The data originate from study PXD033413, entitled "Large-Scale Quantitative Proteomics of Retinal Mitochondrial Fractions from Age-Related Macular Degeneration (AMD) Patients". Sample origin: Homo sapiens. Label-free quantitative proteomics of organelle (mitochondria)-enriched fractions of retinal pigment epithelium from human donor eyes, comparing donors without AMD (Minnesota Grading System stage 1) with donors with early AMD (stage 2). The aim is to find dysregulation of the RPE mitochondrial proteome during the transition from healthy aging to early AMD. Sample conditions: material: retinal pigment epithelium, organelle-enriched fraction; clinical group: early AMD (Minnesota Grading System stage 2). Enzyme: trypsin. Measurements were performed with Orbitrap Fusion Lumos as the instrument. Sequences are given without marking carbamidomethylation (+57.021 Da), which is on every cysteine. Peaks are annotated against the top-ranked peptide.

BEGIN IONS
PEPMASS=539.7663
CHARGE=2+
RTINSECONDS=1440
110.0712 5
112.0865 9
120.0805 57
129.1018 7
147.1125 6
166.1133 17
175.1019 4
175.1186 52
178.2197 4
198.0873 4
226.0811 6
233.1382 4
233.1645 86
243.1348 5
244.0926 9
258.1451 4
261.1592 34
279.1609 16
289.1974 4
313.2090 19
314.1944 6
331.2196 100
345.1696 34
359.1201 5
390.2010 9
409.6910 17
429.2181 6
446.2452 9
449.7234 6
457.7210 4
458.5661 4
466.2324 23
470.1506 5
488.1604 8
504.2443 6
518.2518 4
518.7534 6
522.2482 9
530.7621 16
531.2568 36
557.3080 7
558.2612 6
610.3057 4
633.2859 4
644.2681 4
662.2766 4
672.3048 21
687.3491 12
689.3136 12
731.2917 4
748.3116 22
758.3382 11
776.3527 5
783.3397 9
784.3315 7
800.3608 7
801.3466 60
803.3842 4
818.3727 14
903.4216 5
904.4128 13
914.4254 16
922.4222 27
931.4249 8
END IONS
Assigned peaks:
175.1186 y1+
331.2196 y2+
446.2452 y3+
345.1696 y5++
818.3727 y6+
409.6910 y6++
466.2324 y7++
261.1592 b2+
390.2010 b3+
504.2443 b4+
633.2859 b5+
748.3116 b6+
904.4128 b7+
313.2090 y2-H2O+
314.1944 y2-NH3+
429.2181 y3-NH3+
558.2612 y4-NH3+
672.3048 y5-NH3+
800.3608 y6-H2O+
801.3466 y6-NH3+
914.4254 y7-NH3+
457.7210 y7-NH3++
731.2917 b6-NH3+
233.1645 a2+
530.7621 precursor-H2O++
531.2568 precursor-NH3++
226.0811 internal EN-H2O
243.1348 internal LE
244.0926 internal EN
359.1201 internal NED
488.1604 internal ENED
112.0865 Imm-R-NH3
120.0805 Imm-F
Candidates:
* FLENEDRR [99%]
PTMs: none | Error: -2.1 ppm | Share of listed intensity explained: 76% | Bonds covered: 7 of 7 | Order taken from the database: none